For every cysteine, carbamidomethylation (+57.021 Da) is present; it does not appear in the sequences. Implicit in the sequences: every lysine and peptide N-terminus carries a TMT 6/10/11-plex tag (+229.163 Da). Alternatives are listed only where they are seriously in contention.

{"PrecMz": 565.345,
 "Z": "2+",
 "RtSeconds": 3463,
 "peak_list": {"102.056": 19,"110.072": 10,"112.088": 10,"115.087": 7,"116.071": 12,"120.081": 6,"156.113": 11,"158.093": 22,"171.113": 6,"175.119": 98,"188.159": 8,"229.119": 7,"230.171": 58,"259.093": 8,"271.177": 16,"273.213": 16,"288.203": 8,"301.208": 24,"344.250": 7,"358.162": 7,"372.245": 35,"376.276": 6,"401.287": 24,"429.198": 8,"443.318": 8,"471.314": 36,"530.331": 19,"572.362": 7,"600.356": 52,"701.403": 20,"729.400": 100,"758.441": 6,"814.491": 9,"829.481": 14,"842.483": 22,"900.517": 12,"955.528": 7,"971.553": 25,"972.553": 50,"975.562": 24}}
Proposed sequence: AAVEELLR, probability 99%
Modifications: only the fixed ones; Chemical formula: C47[13C]4H89N12[15N]O15; Theoretical neutral mass: 1128.6706 Da; Matched intensity: 79%; Backbone bonds with an ion: 7 of 7; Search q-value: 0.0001; Protein: Tubulin-specific chaperone C (Tbcc, Q8VCN9); Protein positions: 68-75; Taxon: Mus musculus; Measured neutral mass: 1128.675 Da
Annotated peaks: 102.056 -> immonium E | 112.088 -> immonium R-NH3 | 158.093 -> y1-NH3 | 171.113 -> int. AV | 175.119 -> y1 | 229.119 -> int. VE | 230.171 -> cleaved tag | 259.093 -> int. EE | 271.177 -> y2-NH3 | 273.213 -> a1 | 288.203 -> y2 | 301.208 -> b1 | 344.250 -> a2 | 358.162 -> int. VEE | 372.245 -> b2 | 401.287 -> y3 | 429.198 -> int. AVEE | 443.318 -> a3 | 471.314 -> b3 | 530.331 -> y4 | 572.362 -> a4 | 600.356 -> b4 | 701.403 -> a5 | 729.400 -> b5 | 758.441 -> y6 | 814.491 -> a6 | 829.481 -> y7 | 842.483 -> b6

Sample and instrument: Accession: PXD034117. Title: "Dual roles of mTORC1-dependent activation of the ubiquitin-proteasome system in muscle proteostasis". Origin (species): Mus musculus. Enzyme: trypsin. Instrument = Q Exactive HF.